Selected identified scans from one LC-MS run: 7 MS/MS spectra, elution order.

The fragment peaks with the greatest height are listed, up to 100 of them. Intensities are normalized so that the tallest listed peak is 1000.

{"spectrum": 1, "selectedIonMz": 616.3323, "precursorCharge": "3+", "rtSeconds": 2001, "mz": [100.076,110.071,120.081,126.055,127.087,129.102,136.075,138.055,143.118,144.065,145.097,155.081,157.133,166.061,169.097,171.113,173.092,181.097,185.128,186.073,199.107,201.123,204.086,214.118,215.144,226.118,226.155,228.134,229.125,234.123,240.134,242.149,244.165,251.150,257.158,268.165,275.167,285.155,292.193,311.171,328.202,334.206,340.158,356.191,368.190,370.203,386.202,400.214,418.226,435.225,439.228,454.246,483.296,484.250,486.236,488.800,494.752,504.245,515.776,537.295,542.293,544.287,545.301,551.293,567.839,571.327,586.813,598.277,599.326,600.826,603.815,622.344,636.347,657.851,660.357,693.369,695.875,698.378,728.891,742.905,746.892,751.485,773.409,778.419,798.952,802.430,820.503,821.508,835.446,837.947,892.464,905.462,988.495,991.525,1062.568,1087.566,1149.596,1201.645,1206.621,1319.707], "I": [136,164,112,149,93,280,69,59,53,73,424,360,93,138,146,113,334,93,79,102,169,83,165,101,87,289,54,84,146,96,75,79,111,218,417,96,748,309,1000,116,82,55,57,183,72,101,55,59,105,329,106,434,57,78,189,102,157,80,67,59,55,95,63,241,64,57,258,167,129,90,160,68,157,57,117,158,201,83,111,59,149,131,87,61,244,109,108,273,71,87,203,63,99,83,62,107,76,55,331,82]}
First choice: ATAGGVAIGSAVGHTIGHAVT
Match confidence: 99%
Runners-up: none close
Matched intensity: 29% | From protein: Coiled-coil-helix-coiled-coil-helix domain-containing protein 10, mitochondrial isoform X2 (LOC103518194, A0A3Q0JBJ3) | Organism: Diaphorina citri
Interpreted peaks:
145.097 a2
155.081 b2-H2O
173.092 b2
1206.621 y13
285.155 AGGV internal
226.118 b3-H2O
892.464 y9
695.875 y15^2
110.071 imm H
603.815 y13^2
660.357 y14^2
802.430 y18^2
439.228 b6-H2O
418.226 y8^2
214.118 y4^2
837.947 y19^2
228.134 GVA internal
991.525 y10
201.123 y2-H2O
698.378 b9
1319.707 y14
242.149 AIG internal
484.250 y5
1149.596 b14
835.446 y8
1062.568 y11
340.158 b5-H2O

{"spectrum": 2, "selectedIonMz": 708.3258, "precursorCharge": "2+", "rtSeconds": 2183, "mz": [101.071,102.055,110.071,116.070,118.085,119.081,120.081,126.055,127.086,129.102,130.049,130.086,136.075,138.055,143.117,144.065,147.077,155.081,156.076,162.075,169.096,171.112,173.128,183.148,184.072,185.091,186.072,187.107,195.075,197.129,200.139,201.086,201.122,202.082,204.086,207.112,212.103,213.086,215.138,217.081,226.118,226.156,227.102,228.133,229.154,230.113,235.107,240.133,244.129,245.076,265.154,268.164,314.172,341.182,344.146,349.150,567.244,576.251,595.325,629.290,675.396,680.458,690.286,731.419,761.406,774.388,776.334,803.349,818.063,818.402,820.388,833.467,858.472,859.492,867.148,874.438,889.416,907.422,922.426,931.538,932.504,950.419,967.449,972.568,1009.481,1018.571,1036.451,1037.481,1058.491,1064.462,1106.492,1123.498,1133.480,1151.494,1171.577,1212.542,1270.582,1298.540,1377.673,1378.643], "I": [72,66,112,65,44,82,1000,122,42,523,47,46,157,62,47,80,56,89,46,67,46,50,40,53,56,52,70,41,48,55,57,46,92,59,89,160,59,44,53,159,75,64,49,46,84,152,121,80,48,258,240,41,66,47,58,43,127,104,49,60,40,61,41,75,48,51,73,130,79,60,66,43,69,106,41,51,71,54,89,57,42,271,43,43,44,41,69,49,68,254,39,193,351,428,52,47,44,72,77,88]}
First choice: DEIDRSSFNSFV
Match confidence: 99%
Runners-up: none close
Matched intensity: 41%
Interpreted peaks:
120.081 imm F
1151.494 b10
1133.480 b10-H2O
950.419 b8
245.076 b2
1064.462 b9
265.154 y2
1123.498 a10
217.081 a2
803.349 b7
567.244 b10-H2O^2
576.251 b10^2
922.426 a8
1058.491 y9
102.055 imm E
629.290 b5
1171.577 y10
118.085 y1
349.150 SFN internal

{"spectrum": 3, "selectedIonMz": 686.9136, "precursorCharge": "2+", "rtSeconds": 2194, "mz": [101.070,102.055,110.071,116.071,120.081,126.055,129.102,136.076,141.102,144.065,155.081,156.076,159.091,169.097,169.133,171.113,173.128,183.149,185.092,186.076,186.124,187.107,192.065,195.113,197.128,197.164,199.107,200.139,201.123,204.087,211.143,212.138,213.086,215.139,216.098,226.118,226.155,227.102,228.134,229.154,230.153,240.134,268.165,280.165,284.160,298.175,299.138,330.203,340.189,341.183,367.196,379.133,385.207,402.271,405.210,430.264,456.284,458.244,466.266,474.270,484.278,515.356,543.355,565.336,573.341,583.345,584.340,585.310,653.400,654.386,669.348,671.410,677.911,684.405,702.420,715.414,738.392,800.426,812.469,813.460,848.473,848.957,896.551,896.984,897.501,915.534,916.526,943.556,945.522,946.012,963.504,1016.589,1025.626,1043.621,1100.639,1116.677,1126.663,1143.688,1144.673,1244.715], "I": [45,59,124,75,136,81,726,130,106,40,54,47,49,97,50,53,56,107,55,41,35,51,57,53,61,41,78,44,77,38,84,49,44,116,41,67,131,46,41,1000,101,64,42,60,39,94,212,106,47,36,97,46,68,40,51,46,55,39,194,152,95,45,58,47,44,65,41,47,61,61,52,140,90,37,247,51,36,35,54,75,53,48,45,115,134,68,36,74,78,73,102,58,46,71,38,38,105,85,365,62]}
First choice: KTSIIQPKFTPL
Match confidence: 99%
Runners-up: none close
Matched intensity: 39% | From protein: Alpha-endosulfine (LOC103520391, A0A1S3DKE3) | Organism: Diaphorina citri
Interpreted peaks:
229.154 y2
1144.673 b10
702.420 y6
474.270 PKFT internal
671.410 b6
120.081 imm F
330.203 y3
1126.663 b10-H2O
230.153 b2
677.911 p-H2O^2
1143.688 y10
211.143 y2-H2O
813.460 y7-NH3
943.556 y8
1043.621 b9
1244.715 y11
653.400 b6-H2O
654.386 b6-NH3
543.355 b5
812.469 y7-H2O
212.138 b2-H2O
1025.626 b9-H2O
430.264 b4
101.070 imm Q
896.551 b8
515.356 a5
402.271 a4
1116.677 a10
684.405 y6-H2O

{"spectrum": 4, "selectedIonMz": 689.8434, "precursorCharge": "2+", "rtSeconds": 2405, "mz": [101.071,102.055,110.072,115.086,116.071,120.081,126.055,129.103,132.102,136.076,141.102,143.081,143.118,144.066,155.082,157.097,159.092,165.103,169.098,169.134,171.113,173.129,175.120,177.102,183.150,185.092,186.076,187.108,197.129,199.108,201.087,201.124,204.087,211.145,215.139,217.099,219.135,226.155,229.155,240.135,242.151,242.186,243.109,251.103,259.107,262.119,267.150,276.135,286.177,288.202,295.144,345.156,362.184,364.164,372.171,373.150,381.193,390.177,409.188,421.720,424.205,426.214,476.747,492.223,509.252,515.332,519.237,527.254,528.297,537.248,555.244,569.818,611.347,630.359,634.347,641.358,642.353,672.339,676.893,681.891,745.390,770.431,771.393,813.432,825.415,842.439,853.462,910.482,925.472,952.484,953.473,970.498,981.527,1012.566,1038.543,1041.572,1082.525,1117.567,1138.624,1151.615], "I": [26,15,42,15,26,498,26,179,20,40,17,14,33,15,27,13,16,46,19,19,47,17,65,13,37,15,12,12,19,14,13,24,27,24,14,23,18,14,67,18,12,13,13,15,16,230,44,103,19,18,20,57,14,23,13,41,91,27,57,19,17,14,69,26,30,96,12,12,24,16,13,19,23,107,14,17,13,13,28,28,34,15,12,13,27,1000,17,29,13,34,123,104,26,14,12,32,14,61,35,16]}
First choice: GGFFQPDDNLLR
Match confidence: 99%
Runners-up: none close
Matched intensity: 62%
Interpreted peaks:
842.439 y7
120.081 imm F
262.119 b3
953.473 y8-NH3
630.359 y5
970.498 y8
276.135 FQ internal
515.332 y4
381.193 a4
476.747 y8-H2O^2
175.120 y1
1117.567 y9
409.188 b4
267.150 FF-CO internal
745.390 y6
952.484 y8-H2O
509.252 a5
825.415 y7-NH3
101.071 imm Q
295.144 FF internal
421.720 y7^2
288.202 y2
537.248 b5
555.244 PDDNL internal
519.237 b5-H2O

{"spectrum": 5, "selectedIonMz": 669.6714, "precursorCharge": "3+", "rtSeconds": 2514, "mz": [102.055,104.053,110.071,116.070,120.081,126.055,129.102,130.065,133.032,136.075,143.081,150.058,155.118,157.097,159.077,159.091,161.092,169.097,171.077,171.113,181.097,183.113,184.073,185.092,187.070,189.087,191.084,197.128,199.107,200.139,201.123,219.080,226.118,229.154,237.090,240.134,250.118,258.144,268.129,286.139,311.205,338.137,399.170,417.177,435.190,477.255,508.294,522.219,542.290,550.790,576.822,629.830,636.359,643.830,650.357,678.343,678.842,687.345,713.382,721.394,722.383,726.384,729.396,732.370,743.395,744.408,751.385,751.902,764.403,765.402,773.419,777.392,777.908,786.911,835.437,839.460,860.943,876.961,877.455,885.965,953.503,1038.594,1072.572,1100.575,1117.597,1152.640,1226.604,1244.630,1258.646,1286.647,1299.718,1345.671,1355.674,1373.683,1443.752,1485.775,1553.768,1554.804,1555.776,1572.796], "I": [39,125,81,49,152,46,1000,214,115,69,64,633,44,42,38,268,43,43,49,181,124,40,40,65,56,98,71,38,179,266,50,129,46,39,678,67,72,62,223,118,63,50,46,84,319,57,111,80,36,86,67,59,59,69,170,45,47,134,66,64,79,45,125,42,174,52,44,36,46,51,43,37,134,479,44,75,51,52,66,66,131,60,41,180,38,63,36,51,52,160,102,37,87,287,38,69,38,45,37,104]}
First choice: AKPTELREINFWSPTSM
Match confidence: 99%
Runners-up: none close
Matched intensity: 51% | From protein: Uncharacterized protein LOC103506185 (LOC103506185, A0A3Q0ILN7) | Organism: Diaphorina citri
Interpreted peaks:
237.090 y2
150.058 y1
786.911 b13^2
435.190 y4
159.091 imm W
200.139 b2
268.129 SPT-H2O internal
171.113 PT-CO internal
199.107 PT internal
743.395 b12^2
650.357 b11^2
120.081 imm F
777.908 b13-H2O^2
219.080 y2-H2O
104.053 imm M
181.097 PT-H2O internal
286.139 SPT internal
189.087 TS internal
417.177 y4-H2O
522.219 y5
1485.775 b12
576.822 b10^2
877.455 b15-NH3^2
885.965 b15^2
185.092 SP internal
1152.640 b10
1038.594 b9
876.961 b15-H2O^2
338.137 y3
171.077 TS-H2O internal
1554.804 b13-H2O
835.437 b14^2
161.092 TS-CO internal
157.097 SP-CO internal
183.113 b2-NH3
102.055 imm E
1555.776 b13-NH3

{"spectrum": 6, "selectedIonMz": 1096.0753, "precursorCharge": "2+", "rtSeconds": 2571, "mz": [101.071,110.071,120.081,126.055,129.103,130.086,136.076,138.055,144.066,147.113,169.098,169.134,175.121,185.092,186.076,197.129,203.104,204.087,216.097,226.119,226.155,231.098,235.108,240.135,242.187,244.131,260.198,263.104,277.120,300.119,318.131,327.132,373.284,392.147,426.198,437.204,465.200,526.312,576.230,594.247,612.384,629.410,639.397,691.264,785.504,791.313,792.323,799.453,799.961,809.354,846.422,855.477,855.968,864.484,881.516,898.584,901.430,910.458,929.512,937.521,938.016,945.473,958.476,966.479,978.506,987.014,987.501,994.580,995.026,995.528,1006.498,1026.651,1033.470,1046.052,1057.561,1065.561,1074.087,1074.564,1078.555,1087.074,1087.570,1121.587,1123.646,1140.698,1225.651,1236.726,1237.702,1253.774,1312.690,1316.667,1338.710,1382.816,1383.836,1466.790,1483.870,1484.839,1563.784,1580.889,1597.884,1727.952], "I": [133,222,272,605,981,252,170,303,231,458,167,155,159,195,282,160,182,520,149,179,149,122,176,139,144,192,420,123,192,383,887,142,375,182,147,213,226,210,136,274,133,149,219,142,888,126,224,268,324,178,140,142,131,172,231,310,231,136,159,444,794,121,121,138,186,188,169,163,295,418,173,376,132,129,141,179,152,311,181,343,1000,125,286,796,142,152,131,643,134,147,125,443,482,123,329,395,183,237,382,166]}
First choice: TTDFENTELNQIRQQLLK
Match confidence: 99%
Runners-up: none close
Matched intensity: 59% | From protein: Uncharacterized protein LOC103514764 (LOC103514764, A0A3Q0J478) | Organism: Diaphorina citri
Interpreted peaks:
1087.570 p-NH3^2
129.103 y1-H2O
785.504 y6
318.131 b3
1140.698 y9
938.016 y15^2 M+1
1253.774 y10
147.113 y1
937.521 y15^2
1382.816 y11
260.198 y2
995.528 y16^2 M+1
300.119 b3-H2O
1026.651 y8
373.284 y3
1087.074 p-H2O^2
1483.870 y12
799.961 y13^2 M+1
898.584 y7
995.026 y16^2
594.247 b5
120.081 imm F
799.453 y13^2
130.086 y1-NH3
1580.889 y13-NH3
901.430 b15-NH3^2
465.200 b4
437.204 a4
526.312 QIRQ internal
185.092 b2-H2O
277.120 FE internal
392.147 DFE internal
203.104 b2
235.108 DF-CO internal
629.410 y5
216.097 NT internal
242.187 y2-H2O
691.264 b6-NH3
855.477 y14-NH3^2
966.479 b16^2
576.230 b5-H2O
101.071 imm Q
791.313 b7-H2O
263.104 DF internal
231.098 TE internal

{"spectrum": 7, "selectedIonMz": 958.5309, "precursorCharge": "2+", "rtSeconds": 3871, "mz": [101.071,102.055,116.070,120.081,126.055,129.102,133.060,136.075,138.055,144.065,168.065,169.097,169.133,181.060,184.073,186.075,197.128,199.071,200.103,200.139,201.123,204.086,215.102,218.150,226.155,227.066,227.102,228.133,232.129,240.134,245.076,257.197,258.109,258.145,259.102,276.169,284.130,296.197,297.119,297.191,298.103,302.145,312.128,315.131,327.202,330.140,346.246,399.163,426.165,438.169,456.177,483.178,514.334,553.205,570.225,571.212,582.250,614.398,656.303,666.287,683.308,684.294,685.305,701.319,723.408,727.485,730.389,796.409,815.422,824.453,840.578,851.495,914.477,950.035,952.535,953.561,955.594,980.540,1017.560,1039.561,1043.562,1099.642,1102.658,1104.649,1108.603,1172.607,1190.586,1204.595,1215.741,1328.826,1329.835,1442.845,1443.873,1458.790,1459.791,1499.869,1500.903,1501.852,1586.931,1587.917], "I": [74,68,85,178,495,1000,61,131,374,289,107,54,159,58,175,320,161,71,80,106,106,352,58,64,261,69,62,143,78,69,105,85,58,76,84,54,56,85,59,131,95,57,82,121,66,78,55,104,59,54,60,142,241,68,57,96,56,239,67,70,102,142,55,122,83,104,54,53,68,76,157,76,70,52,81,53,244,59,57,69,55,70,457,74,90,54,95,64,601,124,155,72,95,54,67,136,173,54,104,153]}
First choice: GSGGASGNILFDLIRILNV
Match confidence: 99%
Runners-up: none close
Matched intensity: 33% | From protein: Uncharacterized protein LOC103510915 (LOC103510915, A0A3Q0IWI7) | Organism: Diaphorina citri
Interpreted peaks:
1215.741 y10
1102.658 y9
955.594 y8
614.398 y5
120.081 imm F
184.073 b3-H2O
840.578 y7
1329.835 y11 M+1
684.294 b9-NH3
1499.869 y13
1328.826 y11
701.319 b9
1586.931 y14
399.163 b6-H2O
727.485 y6
683.308 b9-H2O
571.212 b8-NH3
259.102 b4
312.128 b5-H2O
232.129 y2
330.140 b5
1442.845 y12
1459.791 b15 M+1
327.202 y3-H2O
456.177 b7-H2O
215.102 y2-NH3
570.225 b8-H2O
302.145 a5
1458.790 b15
796.409 b10-H2O
950.035 p-NH3^2

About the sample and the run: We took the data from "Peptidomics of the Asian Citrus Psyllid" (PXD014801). Species of origin: Diaphorina citri. No protease step here; the peptides were measured undigested. MS/MS acquired on Orbitrap Fusion Lumos.